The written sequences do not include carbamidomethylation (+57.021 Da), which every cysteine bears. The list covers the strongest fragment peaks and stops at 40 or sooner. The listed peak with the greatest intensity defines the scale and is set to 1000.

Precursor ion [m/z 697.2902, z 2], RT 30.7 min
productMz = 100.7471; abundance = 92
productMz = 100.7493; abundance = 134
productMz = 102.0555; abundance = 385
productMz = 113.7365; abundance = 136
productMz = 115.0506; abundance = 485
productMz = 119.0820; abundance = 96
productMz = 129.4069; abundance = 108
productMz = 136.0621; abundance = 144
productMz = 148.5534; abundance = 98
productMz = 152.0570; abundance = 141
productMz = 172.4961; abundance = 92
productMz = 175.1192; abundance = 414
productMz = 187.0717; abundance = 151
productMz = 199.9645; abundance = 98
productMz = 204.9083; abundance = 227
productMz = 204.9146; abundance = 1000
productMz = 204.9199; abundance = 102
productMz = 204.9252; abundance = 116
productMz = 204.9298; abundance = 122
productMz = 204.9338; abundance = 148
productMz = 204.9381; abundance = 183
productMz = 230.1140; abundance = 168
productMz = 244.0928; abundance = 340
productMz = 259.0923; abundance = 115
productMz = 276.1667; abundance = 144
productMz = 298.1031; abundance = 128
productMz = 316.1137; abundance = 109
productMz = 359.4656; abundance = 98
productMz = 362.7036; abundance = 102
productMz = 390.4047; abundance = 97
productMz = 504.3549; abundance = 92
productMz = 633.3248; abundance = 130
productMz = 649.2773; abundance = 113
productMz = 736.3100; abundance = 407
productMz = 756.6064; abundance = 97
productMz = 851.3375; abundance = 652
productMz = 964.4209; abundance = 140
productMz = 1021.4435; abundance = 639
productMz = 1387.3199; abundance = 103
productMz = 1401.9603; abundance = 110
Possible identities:
  GGEEGLDSDEETR 99%
Theoretical neutral mass: 1392.5641 Da; Mass error: +1.3 ppm; Residues whose order the peaks leave open: D9-E11
Peak annotations:
ion	m/z
imm(E)	102.0555
b2	115.0506
y1	175.1192
GE internal	187.0717
b3	244.0928
EE internal	259.0923
y2	276.1667
GEE-H2O internal	298.1031
GEE internal	316.1137
y5	649.2773
y6	736.3100
y7	851.3375
y8	964.4209
y9	1021.4435

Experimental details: Digested with trypsin. Run on Q Exactive.